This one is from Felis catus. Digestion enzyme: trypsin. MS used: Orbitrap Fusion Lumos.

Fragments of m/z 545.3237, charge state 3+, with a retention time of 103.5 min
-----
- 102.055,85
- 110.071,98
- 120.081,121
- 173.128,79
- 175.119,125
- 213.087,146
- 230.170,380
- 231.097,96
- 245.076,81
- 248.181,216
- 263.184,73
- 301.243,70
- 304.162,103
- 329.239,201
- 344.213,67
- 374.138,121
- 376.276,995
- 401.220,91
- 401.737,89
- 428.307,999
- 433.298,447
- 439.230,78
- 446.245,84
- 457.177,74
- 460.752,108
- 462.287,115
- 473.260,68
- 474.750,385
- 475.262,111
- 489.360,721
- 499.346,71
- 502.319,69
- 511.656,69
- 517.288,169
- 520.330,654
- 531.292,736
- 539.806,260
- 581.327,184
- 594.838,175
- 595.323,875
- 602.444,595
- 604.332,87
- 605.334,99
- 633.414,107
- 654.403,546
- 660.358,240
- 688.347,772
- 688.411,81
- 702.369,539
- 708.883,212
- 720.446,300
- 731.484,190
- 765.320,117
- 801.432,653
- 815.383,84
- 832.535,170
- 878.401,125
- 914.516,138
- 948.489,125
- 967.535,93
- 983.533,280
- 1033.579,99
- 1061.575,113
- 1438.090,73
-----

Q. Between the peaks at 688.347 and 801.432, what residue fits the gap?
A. The separation is 113.085, consistent with leucine or isoleucine (L/I) at residue mass 113.084.

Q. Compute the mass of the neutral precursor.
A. It comes to 1632.949 Da, via (m/z − 1.00728) × 3.

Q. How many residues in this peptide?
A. 11 residues in total.

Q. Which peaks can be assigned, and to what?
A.
intact tag 230.170
b(1) 344.213
y(1) 376.276
y(2) 433.298
y(3)-H2O 502.319
y(3) 520.330
y(4) 633.414
b(4) 688.347
y(5) 720.446
b(5) 801.432
b(6) 914.516
b(7)-H2O 983.533

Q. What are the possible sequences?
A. [+229.1629]-NQTDLLSLSGK[+229.1629]
Estimated probability: 99%

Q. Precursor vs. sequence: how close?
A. The m/z calculates to 545.3224, so the error is +2.5 ppm.